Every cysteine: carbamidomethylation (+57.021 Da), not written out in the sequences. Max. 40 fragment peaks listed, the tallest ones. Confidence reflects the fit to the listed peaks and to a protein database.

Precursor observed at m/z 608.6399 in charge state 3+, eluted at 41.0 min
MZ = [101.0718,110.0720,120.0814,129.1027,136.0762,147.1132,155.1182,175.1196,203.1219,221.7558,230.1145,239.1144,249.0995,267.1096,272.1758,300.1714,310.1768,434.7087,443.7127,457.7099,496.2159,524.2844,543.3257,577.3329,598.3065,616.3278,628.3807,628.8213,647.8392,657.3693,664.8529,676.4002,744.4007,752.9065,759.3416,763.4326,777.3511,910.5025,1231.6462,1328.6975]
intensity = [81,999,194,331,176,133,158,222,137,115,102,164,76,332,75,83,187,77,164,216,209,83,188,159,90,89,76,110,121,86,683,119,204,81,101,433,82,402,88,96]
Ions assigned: 175.1196 is y1+ | 577.3329 is y5+ | 676.4002 is y6+ | 763.4326 is y7+ | 910.5025 is y8+ | 524.2844 is y9++ | 1231.6462 is y11+ | 616.3278 is y11++ | 1328.6975 is y12+ | 664.8529 is y12++ | 267.1096 is b2+ | 496.2159 is b4+ | 777.3511 is b7+ | 457.7099 is b8++ | 249.0995 is b2-H2O+ | 759.3416 is b7-H2O+ | 239.1144 is a2+ | 230.1145 is int TQ | 101.0718 is immonium Q | 110.0720 is immonium H | 120.0814 is immonium F
Candidate: HETQPPSHFSVSTITR
Posterior probability: 99%
Modified residues: none
Monoisotopic mass: 1822.8962 Da
Precursor error: +0.9 ppm
Backbone bonds with an ion: 9 of 15
Protein: Huntingtin (HTT, P42858)
Residues: 967-982
Organism: Homo sapiens

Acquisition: The sample material stems from Homo sapiens. Experimental condition: material: bladder tissue; method: LC-MS/MS, Q Exactive HF. Frag. method: HCD.